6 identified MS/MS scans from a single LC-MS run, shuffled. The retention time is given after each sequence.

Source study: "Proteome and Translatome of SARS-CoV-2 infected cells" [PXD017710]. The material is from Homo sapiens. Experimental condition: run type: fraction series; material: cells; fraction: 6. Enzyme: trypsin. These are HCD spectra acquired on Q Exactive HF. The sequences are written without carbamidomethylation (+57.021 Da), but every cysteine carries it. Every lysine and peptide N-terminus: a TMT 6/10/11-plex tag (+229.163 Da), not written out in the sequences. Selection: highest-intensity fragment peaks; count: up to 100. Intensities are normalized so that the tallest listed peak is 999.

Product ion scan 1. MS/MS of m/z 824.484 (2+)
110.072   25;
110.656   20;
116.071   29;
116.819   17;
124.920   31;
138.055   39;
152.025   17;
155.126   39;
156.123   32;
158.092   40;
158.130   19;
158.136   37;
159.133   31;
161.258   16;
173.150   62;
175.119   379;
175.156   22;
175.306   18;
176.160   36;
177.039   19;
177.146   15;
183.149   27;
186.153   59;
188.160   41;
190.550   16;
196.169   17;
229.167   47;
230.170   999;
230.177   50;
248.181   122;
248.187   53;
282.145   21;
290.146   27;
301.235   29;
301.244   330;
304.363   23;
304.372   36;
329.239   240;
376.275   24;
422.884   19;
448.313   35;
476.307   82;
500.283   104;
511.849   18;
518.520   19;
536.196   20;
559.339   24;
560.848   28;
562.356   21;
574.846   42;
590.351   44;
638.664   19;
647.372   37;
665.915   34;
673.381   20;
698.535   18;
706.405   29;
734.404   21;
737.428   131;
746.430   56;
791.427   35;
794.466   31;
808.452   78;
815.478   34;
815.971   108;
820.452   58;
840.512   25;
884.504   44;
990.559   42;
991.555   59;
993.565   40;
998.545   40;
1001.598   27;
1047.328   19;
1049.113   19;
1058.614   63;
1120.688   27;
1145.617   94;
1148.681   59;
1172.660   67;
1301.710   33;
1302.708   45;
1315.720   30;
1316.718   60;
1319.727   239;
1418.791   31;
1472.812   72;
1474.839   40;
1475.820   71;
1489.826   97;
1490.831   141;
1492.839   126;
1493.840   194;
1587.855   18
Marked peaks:
| m/z | ion |
|---|---|
| 175.119 | y1 +R |
| 290.146 | y2 +D |
| 500.283 | y4 +PI |
| 1001.598 | y7 +SGK |
| 1058.614 | y8 +G |
| 1172.660 | y9 +N |
| 1319.727 | y10 +F |
| 329.239 | b1 +V |
| 476.307 | b2 +F |
| 590.351 | b3 +N |
| 647.372 | b4 +G |
| 734.404 | b5 +S |
| 791.427 | b6 +G |
| 1148.681 | b7 +K |
| 574.846 | b7²⁺ |
| 737.428 | b10²⁺ +PID |
| 158.092 | y1-NH3 |
| 840.512 | y5-NH3 |
| 1301.710 | y10-H2O |
| 1302.708 | y10-NH3 |
| 301.244 | a1 |
| 448.313 | a2 |
| 562.356 | a3 |
| 706.405 | a5 |
| 1120.688 | a7 |
| 815.478 | parent-H2O²⁺ |
| 815.971 | parent-NH3²⁺ |
| 559.339 | GSGK internal |
| 230.170 | intact tag |
Possible peptides: {"VFNGSGKPIDR": "confident, 99%"}
Retention time: 43.1 min

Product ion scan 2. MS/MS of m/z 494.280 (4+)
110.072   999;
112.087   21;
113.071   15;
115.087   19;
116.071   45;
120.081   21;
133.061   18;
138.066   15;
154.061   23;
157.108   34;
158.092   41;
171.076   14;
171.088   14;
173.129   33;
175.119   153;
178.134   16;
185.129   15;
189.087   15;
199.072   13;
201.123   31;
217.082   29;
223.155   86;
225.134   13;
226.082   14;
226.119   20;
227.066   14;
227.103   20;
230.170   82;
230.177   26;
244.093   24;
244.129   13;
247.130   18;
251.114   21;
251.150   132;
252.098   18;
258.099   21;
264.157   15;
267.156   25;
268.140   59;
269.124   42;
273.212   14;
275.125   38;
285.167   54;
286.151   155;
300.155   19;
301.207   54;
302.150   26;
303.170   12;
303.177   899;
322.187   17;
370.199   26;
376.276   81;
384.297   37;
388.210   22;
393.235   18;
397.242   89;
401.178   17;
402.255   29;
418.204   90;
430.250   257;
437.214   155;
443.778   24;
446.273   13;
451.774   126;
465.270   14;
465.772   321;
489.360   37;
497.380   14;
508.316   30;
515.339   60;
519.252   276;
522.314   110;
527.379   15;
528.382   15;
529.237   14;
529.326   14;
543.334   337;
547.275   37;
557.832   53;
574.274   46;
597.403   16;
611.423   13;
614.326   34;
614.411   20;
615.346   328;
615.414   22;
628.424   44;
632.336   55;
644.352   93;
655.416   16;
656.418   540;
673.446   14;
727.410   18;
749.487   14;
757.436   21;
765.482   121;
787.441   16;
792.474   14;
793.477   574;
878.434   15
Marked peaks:
| m/z | ion |
|---|---|
| 175.119 | y1 +R |
| 303.177 | y2 +Q |
| 418.204 | y3 +D |
| 519.252 | y4 +T |
| 632.336 | y5 +L |
| 301.207 | b1 +A |
| 430.250 | b2 +E |
| 543.334 | b3 +I |
| 656.418 | b4 +I |
| 793.477 | b5 +H |
| 397.242 | b5²⁺ |
| 465.772 | b6²⁺ +H |
| 522.314 | b7²⁺ +L |
| 557.832 | b8²⁺ +A |
| 615.346 | b9²⁺ +D |
| 157.108 | y1-H2O |
| 158.092 | y1-NH3 |
| 285.167 | y2-H2O |
| 286.151 | y2-NH3 |
| 401.178 | y3-NH3 |
| 614.326 | y5-H2O |
| 727.410 | y6-H2O |
| 273.212 | a1 |
| 402.255 | a2 |
| 515.339 | a3 |
| 628.424 | a4 |
| 765.482 | a5 |
| 185.129 | LA internal |
| 189.087 | TD-CO internal |
| 199.072 | TD-H2O internal |
| 217.082 | TD internal |
| 223.155 | IH-CO internal |
| 244.093 | DQ internal |
| 247.130 | HH-CO internal |
| 251.150 | IH internal |
| 275.125 | HH internal |
| 300.155 | LAD internal |
| 322.187 | HLA internal |
| 388.210 | IHH internal |
| 437.214 | HLAD internal |
| 110.072 | H immonium |
| 112.087 | R-NH3 immonium |
| 230.170 | intact tag |
Possible peptides: {"AEIIHHLADLLTDQR": "confident, 99%"}
Retention time: 117.2 min

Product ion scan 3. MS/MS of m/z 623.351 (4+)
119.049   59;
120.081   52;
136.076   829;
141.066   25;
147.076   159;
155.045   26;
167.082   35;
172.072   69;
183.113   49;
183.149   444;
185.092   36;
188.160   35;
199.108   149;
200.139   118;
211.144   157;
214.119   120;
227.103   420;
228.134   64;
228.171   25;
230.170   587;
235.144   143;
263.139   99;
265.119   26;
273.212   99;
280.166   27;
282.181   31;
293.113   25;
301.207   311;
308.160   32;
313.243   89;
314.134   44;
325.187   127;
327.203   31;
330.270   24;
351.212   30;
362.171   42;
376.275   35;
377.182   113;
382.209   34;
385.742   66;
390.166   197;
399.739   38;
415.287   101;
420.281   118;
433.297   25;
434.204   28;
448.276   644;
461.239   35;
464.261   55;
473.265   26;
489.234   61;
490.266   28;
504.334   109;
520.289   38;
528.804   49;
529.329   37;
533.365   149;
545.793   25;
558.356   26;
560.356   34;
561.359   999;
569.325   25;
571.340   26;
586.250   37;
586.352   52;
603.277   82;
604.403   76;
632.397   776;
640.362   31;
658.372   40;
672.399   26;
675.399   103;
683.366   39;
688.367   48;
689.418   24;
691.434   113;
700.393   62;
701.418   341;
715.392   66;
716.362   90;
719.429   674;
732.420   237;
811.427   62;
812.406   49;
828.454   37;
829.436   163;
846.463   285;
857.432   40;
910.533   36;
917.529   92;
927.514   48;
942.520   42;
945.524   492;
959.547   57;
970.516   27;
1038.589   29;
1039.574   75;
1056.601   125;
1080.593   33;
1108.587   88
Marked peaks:
| m/z | ion |
|---|---|
| 147.076 | y1 +Q |
| 504.334 | y2 +K |
| 675.399 | y4 +NG |
| 732.420 | y5 +G |
| 846.463 | y6 +N |
| 959.547 | y7 +I |
| 1056.601 | y8 +P |
| 528.804 | y8²⁺ |
| 301.207 | b1 +A |
| 448.276 | b2 +F |
| 561.359 | b3 +L |
| 632.397 | b4 +A |
| 719.429 | b5 +S |
| 945.524 | b7 +PE |
| 1108.587 | b8 +Y |
| 658.372 | y4-NH3 |
| 715.392 | y5-NH3 |
| 829.436 | y6-NH3 |
| 942.520 | y7-NH3 |
| 1039.574 | y8-NH3 |
| 520.289 | y8-NH3²⁺ |
| 701.418 | b5-H2O |
| 927.514 | b7-H2O |
| 273.212 | a1 |
| 420.281 | a2 |
| 533.365 | a3 |
| 604.403 | a4 |
| 691.434 | a5 |
| 917.529 | a7 |
| 1080.593 | a8 |
| 167.082 | SP-H2O internal |
| 172.072 | NG internal |
| 183.149 | LP-CO internal |
| 185.092 | SP internal |
| 199.108 | PE-CO internal |
| 200.139 | NL-CO internal |
| 211.144 | LP internal |
| 214.119 | VN internal |
| 227.103 | PE internal |
| 228.134 | NL internal |
| 235.144 | YV-CO internal |
| 263.139 | YV internal |
| 265.119 | EY-CO internal |
| 293.113 | EY internal |
| 314.134 | SPE internal |
| 325.187 | NLP internal |
| 327.203 | VNL internal |
| 377.182 | YVN internal |
| 382.209 | PING internal |
| 390.166 | PEY internal |
| 415.287 | GK internal |
| 489.234 | PEYV internal |
| 490.266 | YVNL internal |
| 529.329 | NGK internal |
| 586.352 | GNGK internal |
| 603.277 | PEYVN internal |
| 716.362 | PEYVNL internal |
| 120.081 | F immonium |
| 136.076 | Y immonium |
| 230.170 | intact tag |
Possible peptides: {"AFLASPEYVNLPINGNGKQ": "confident, 99%"}
Retention time: 116.1 min

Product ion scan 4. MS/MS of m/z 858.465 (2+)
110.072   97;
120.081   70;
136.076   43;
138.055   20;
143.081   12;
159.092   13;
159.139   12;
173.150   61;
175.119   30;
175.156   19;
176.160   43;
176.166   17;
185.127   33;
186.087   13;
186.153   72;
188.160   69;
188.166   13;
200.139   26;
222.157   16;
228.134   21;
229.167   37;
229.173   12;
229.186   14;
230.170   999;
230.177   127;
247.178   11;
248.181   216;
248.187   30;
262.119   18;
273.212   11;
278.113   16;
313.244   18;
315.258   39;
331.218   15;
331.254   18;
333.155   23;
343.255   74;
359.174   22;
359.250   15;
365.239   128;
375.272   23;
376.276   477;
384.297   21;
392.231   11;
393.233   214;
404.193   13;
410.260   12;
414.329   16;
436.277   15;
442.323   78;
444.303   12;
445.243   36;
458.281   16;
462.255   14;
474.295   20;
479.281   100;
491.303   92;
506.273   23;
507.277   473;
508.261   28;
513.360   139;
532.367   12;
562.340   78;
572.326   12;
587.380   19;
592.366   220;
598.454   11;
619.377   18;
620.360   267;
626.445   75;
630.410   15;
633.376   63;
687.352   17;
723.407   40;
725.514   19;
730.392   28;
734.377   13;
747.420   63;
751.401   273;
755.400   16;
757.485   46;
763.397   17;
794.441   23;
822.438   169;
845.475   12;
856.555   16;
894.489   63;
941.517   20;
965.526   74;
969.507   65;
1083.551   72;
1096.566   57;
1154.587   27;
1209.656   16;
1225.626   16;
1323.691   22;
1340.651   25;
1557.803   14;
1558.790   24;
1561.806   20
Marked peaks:
| m/z | ion |
|---|---|
| 376.276 | y1 +K |
| 491.303 | y2 +D |
| 562.340 | y3 +A |
| 633.376 | y4 +A |
| 747.420 | y5 +N |
| 894.489 | y6 +F |
| 965.526 | y7 +A |
| 1096.566 | y8 +M |
| 1209.656 | y9 +I |
| 1323.691 | y10 +N |
| 393.233 | b1 +Y |
| 507.277 | b2 +N |
| 620.360 | b3 +I |
| 751.401 | b4 +M |
| 822.438 | b5 +A |
| 969.507 | b6 +F |
| 1083.551 | b7 +N |
| 1154.587 | b8 +A |
| 1225.626 | b9 +A |
| 1340.651 | b10 +D |
| 359.250 | y1-NH3 |
| 730.392 | y5-NH3 |
| 734.377 | b4-NH3 |
| 365.239 | a1 |
| 479.281 | a2 |
| 592.366 | a3 |
| 723.407 | a4 |
| 794.441 | a5 |
| 941.517 | a6 |
| 143.081 | AA internal |
| 186.087 | NA internal |
| 200.139 | NI-CO internal |
| 228.134 | NI internal |
| 262.119 | FN internal |
| 333.155 | AFN internal |
| 359.174 | NIM internal |
| 404.193 | AFNA internal |
| 120.081 | F immonium |
| 136.076 | Y immonium |
| 230.170 | intact tag |
Possible peptides: {"YNIMAFNAADK": "confident, 99%"}
Retention time: 90.1 min

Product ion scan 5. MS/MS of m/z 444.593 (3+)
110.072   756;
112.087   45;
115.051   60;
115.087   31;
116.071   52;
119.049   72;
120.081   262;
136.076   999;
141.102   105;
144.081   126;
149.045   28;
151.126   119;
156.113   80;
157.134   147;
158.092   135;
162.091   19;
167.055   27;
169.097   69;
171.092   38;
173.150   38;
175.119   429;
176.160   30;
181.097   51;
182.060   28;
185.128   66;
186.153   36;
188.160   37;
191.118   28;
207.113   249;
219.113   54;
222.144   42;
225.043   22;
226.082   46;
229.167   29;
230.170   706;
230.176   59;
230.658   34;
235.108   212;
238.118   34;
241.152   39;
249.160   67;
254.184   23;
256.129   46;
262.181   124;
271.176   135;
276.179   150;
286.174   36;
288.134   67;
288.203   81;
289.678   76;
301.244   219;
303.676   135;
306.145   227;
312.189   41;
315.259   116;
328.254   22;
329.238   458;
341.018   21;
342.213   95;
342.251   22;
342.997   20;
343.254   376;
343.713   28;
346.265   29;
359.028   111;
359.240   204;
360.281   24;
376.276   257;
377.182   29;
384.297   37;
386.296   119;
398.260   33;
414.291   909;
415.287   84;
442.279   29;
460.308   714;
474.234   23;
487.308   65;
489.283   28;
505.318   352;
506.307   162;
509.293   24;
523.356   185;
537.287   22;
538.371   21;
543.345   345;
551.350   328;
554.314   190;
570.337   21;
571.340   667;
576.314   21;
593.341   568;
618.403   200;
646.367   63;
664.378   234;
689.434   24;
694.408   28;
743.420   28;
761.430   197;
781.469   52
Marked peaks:
| m/z | ion |
|---|---|
| 175.119 | y1 +R |
| 288.203 | y2 +I |
| 359.240 | y3 +A |
| 506.307 | y4 +F |
| 593.341 | y5 +S |
| 664.378 | y6 +A |
| 761.430 | y7 +P |
| 329.238 | b1 +V |
| 571.340 | b3 +NQ |
| 158.092 | y1-NH3 |
| 271.176 | y2-NH3 |
| 342.213 | y3-NH3 |
| 489.283 | y4-NH3 |
| 576.314 | y5-NH3 |
| 646.367 | y6-H2O |
| 743.420 | y7-H2O |
| 554.314 | b3-NH3 |
| 301.244 | a1 |
| 415.287 | a2 |
| 543.345 | a3 |
| 238.118 | PAS-H2O internal |
| 256.129 | PAS internal |
| 288.134 | ASF-H2O internal |
| 306.145 | ASF internal |
| 377.182 | ASFA internal |
| 474.234 | PASFA internal |
| 112.087 | R-NH3 immonium |
| 120.081 | F immonium |
| 230.170 | intact tag |
Possible peptides: {"VNQPASFAIR": "confident, 99%"}
Retention time: 55.7 min

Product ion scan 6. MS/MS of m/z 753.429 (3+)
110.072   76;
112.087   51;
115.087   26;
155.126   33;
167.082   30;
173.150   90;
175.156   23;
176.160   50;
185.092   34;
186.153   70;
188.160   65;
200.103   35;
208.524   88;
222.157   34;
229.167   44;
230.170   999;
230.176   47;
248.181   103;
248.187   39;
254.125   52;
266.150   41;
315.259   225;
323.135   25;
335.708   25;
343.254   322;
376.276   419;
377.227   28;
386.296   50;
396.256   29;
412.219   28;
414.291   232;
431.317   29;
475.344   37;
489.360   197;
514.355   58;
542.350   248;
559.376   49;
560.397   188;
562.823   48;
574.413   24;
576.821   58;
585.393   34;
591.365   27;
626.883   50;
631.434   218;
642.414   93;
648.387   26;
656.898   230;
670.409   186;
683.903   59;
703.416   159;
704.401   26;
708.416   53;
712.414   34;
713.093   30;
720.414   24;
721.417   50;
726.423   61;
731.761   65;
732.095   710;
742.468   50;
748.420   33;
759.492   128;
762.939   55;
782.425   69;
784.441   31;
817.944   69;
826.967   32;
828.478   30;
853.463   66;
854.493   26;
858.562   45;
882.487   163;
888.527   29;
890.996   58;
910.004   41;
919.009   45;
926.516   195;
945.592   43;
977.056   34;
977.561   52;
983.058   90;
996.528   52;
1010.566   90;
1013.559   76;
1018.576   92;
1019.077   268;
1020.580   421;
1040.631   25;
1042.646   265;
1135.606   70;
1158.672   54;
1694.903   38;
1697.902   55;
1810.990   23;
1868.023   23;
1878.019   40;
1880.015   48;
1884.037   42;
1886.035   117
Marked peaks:
| m/z | ion |
|---|---|
| 376.276 | y1 +K |
| 489.360 | y2 +L |
| 560.397 | y3 +A |
| 631.434 | y4 +A |
| 759.492 | y5 +Q |
| 858.562 | y6 +V |
| 945.592 | y7 +S |
| 1042.646 | y8 +P |
| 656.898 | y10²⁺ +NR |
| 721.417 | y11²⁺ +E |
| 343.254 | b1 +L |
| 414.291 | b2 +A |
| 542.350 | b3 +Q |
| 670.409 | b4 +Q |
| 742.468 | y5-NH3 |
| 591.365 | y9-NH3²⁺ |
| 648.387 | y10-NH3²⁺ |
| 712.414 | y11-H2O²⁺ |
| 882.487 | b6-CH4SO |
| 996.528 | b7-CH4SO |
| 315.259 | a1 |
| 386.296 | a2 |
| 514.355 | a3 |
| 642.414 | a4 |
| 732.095 | parent-CH4SO³⁺ |
| 412.219 | PSVQ internal |
| 112.087 | R-NH3 immonium |
| 230.170 | intact tag |
Possible peptides: {"LAQQM[+15.9949]ENRPSVQAALK": "confident, 99%"}
Retention time: 50.7 min